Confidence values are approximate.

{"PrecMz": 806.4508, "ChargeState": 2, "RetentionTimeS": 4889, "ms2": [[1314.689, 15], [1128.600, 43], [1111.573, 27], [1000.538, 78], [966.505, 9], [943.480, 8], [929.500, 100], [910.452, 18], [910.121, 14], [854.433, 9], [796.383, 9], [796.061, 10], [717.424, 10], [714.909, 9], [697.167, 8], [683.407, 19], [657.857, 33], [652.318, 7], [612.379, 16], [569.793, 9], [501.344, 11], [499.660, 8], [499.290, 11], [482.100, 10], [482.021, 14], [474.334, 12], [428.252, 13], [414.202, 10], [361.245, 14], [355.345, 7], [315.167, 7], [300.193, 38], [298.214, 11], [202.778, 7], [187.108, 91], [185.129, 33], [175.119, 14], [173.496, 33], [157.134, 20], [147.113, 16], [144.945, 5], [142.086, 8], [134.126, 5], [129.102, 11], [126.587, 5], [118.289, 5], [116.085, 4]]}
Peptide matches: {"AILK[Carboxymethyl]QAPDNEITIK": "75%"}
Peak annotations: y1-H2O 129.102; y1 147.113; a2 157.134; b2 185.129; b3 298.214; internal-LK[Carboxymethyl] 300.193; internal-K[Carboxymethyl]Q 315.167; y3 361.245; internal-LK[Carboxymethyl]Q 428.252; y4 474.334; internal-LK[Carboxymethyl]QA 499.290; b10^2 569.793; b5 612.379; y11^2 657.857; b6 683.407; y6 717.424; y8 929.500; y9 1000.538; y10-NH3 1111.573; y10 1128.600; y11 1314.689

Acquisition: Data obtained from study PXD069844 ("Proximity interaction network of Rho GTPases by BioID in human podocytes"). Taxon: Homo sapiens. Sample details: material: immortalized podocytes, streptavidin pulldown; treatment: BioID bait Cdc42; genotype: wild type. Proteolysis was carried out with trypsin. The peptides were measured on Orbitrap Fusion.